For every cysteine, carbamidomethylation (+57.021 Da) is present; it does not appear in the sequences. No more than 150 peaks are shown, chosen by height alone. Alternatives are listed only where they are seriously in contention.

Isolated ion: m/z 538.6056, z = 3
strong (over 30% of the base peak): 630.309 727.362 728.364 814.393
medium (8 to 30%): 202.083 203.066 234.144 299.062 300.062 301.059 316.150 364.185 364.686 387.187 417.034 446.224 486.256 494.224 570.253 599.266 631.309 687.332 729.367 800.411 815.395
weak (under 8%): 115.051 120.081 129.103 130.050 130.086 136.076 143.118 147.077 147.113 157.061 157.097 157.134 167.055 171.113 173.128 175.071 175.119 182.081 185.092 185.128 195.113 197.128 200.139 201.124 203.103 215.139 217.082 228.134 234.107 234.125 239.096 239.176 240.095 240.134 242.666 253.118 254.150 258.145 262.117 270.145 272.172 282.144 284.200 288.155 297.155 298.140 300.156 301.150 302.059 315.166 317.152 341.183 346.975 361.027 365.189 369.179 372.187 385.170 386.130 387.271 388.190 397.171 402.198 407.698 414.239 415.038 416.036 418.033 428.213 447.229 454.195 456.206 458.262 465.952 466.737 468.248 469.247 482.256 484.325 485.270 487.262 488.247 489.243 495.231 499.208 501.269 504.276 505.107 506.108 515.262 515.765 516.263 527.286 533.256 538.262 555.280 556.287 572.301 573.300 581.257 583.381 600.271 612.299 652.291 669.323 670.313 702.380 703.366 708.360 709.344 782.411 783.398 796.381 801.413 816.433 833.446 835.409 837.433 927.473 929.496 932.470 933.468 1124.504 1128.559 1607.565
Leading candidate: SDLAVSNISPPSPDSK (very high)
PTMs: none; Elemental formula: C68H112N18O27; Monoisotopic mass: 1612.7944 Da; Mass error: +0.3 ppm; Protein match: Uncharacterized protein C8orf34 (C8orf34, Q49A92); Location: 186-201; Protein's organism: Homo sapiens; Order taken from the database: S1-D2, S6-N7, P13-D14
Fragment assignments: [(727.36, "y7"), (728.36, "y7 13C"), (630.31, "y6"), (814.39, "y8"), (364.19, "y7^2"), (494.22, "internal PPSPD"), (446.22, "y4"), (316.15, "b3"), (234.14, "y2"), (387.19, "b4"), (815.40, "y8 13C"), (203.07, "b2"), (486.26, "b5"), (364.69, "y7^2 13C"), (631.31, "y6 13C"), (729.37, "y7 13C2"), (800.41, "b8"), (202.08, "internal SN"), (687.33, "b7"), (533.26, "y5"), (669.32, "b7-18"), (201.12, "internal IS"), (555.28, "b6-18"), (402.20, "internal SNIS"), (129.10, "y1-18"), (175.07, "a2"), (315.17, "internal SNI"), (709.34, "y7-18"), (157.10, "internal SP-28"), (185.09, "internal SP"), (468.25, "b5-18"), (612.30, "y6-18"), (185.13, "internal LA"), (369.18, "b4-18"), (388.19, "b4 13C"), (796.38, "y8-18"), (495.23, "internal PPSPD 13C"), (458.26, "a5"), (581.26, "internal PPSPDS"), (143.12, "internal AV-28"), (447.23, "y4 13C"), (228.13, "internal NI"), (469.25, "b5-18 13C"), (428.21, "y4-18"), (1128.56, "y11"), (801.41, "b8 13C"), (927.47, "y9"), (282.14, "internal SPP"), (397.17, "internal PSPD"), (487.26, "b5 13C"), (300.16, "internal DLA"), (258.15, "internal AVS"), (317.15, "b3 13C"), (301.15, "internal VSN"), (298.14, "b3-18"), (556.29, "b6-18 13C"), (173.13, "internal IS-28"), (200.14, "internal NI-28"), (297.16, "internal SNI-18"), (288.16, "a3"), (407.70, "y8^2"), (365.19, "y7^2 13C2"), (171.11, "internal AV"), (372.19, "internal AVSN"), (195.11, "internal PP"), (782.41, "b8-18"), (147.11, "y1"), (130.09, "y1-17"), (240.13, "internal AVS-18"), (157.13, "internal LA-28")]

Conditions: Organism: Homo sapiens. The protease here was trypsin. The technique used to fragment the peptides was HCD.